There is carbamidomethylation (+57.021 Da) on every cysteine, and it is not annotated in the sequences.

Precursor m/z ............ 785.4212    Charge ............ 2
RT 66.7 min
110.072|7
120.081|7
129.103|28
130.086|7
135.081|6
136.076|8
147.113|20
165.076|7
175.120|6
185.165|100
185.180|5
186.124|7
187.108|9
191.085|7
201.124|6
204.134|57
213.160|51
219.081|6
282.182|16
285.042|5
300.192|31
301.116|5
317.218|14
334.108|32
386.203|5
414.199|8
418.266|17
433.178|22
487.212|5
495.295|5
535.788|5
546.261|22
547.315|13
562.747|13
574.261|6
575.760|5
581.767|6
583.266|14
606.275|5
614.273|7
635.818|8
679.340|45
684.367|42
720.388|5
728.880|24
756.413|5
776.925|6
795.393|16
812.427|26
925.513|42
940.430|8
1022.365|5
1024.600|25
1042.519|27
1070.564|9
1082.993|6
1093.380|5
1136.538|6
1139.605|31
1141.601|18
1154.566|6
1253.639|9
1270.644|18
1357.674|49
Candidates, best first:
  IVSMDVIQHETIGK: 99%
Modifications: none; Elemental formula: C68H116N18O22S; Mass error: +2.9 ppm; Matched intensity: 71%; Cleavages seen: 12 of 13; Precursor neutral mass: 1568.828 Da
Explained peaks: y1 (147.113) | y2 (204.134) | y3 (317.218) | y4 (418.266) | y6 (684.367) | y7 (812.427) | y8 (925.513) | y10 (1139.605) | y11 (1270.644) | y12 (1357.674) | y12^2+ (679.340) | y13^2+ (728.880) | b2 (213.160) | b3 (300.192) | b5 (546.261) | y1-18 (129.103) | y1-17 (130.086) | y2-18 (186.124) | y2-17 (187.108) | y7-17 (795.393) | b3-18 (282.182) | a2 (185.165) | int. SM-28 (191.085) | int. SM (219.081) | int. SMD (334.108) | int. VSMD (433.178) | imm(H) (110.072)

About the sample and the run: Sampled organism(s): Homo sapiens. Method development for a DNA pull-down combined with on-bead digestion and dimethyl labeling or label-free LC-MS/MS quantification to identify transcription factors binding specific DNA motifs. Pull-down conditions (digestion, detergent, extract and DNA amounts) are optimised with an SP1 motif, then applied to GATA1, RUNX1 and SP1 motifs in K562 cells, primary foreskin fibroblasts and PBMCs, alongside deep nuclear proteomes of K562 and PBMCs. Sample conditions: treatment: SP1 motif DNA; method: label-free. Fragmented by HCD.